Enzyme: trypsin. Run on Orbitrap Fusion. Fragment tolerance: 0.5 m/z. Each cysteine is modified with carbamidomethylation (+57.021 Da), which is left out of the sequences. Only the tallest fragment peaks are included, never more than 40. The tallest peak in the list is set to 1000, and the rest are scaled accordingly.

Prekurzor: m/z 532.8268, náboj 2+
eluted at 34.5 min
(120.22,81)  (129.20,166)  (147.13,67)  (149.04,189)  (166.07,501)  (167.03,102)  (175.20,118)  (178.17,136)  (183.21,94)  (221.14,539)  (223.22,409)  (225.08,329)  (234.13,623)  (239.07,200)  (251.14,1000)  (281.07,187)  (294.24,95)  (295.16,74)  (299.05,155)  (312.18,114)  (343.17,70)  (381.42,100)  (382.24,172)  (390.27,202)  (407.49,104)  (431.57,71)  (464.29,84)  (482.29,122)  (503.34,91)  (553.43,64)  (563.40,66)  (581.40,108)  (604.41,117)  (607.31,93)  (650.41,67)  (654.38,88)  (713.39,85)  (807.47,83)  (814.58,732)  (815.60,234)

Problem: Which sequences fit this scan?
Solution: LHPLTIGVSK (confidence 0.99)

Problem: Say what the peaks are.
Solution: 147.13 -> y1+, 234.13 -> y2+, 390.27 -> y4+, 503.34 -> y5+, 604.41 -> y6+, 814.58 -> y8+, 251.14 -> b2+, 129.20 -> y1-H2O+, 223.22 -> a2+, 815.60 -> y8+ isotope

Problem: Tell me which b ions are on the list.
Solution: b2.

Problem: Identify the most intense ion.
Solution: m/z 251.14 is identified as b2+, representing the first 2 residues (LH), charge 1+.

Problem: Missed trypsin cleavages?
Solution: None present.

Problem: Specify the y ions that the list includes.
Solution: y1, y2, y4, y5, y6 and y8.